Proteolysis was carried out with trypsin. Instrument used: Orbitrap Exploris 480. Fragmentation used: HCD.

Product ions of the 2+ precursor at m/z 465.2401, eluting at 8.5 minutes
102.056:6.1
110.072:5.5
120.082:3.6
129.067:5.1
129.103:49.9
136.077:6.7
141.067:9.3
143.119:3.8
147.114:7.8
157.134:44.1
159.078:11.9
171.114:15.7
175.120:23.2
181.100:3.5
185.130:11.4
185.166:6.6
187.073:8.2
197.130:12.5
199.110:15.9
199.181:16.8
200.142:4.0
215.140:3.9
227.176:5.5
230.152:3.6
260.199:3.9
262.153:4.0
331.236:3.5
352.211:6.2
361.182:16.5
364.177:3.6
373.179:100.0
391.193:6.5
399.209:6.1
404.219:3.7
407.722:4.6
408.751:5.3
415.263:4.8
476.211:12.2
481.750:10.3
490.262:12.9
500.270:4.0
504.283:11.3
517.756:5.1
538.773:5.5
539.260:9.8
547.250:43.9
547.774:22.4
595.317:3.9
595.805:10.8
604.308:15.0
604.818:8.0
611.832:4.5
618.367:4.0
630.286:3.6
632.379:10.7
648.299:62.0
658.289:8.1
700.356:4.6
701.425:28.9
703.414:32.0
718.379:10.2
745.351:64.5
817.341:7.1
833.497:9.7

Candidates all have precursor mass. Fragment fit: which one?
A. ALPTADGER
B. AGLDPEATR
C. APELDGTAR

A, peptide ALPTADGER. A count of matched b and y ions gives 8 for A, 2 for B and 2 for C.

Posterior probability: 0.99
Annotation: 373.179 -> y7++, 745.351 -> y7, 648.299 -> y6, 157.134 -> a2, 547.250 -> y5, 175.120 -> y1, 361.182 -> y3, 199.110 -> int PT, 171.114 -> int PT-CO, 476.211 -> y4, 159.078 -> int AD-CO, 185.130 -> b2, 187.073 -> int AD, 102.056 -> imm. E, 630.286 -> y6-H2O, 364.177 -> y7-H2O++, 181.100 -> int PT-H2O